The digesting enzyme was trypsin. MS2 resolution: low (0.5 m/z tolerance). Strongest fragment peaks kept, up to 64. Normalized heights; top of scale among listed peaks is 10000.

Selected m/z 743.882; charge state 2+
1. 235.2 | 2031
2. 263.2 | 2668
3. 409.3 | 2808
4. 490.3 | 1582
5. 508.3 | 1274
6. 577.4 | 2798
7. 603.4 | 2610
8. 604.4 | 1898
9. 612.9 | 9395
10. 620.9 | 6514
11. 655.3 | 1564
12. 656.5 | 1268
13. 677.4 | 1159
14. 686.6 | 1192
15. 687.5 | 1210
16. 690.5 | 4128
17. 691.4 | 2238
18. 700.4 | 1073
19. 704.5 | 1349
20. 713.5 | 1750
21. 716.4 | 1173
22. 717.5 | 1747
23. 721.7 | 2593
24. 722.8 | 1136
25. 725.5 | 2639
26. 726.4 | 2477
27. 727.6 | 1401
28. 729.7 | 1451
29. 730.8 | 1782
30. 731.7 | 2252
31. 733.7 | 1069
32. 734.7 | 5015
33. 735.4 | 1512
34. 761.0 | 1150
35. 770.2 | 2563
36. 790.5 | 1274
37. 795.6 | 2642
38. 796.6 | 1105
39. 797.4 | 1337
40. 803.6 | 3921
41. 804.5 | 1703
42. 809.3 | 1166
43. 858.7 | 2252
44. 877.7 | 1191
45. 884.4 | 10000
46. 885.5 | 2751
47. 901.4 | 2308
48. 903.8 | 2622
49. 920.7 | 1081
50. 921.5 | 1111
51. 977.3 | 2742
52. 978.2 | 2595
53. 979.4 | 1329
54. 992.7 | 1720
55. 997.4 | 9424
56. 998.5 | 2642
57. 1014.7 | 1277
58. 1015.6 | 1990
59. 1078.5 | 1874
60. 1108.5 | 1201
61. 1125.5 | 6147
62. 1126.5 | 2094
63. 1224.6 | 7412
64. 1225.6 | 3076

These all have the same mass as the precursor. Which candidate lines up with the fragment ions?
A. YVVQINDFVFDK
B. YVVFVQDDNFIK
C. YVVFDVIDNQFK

A.

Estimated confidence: 99%
Annotated peaks:
235.2 a2
263.2 b2
409.3 y3
490.3 b4
508.3 y4
603.4 b5
612.9 y10++
655.3 y5
700.4 b6-NH3
734.7 precursor-H2O++
884.4 y7
885.5 y7 isotope
997.4 y8
998.5 y8 isotope
1078.5 b9
1108.5 y9-NH3
1125.5 y9
1126.5 y9 isotope
1224.6 y10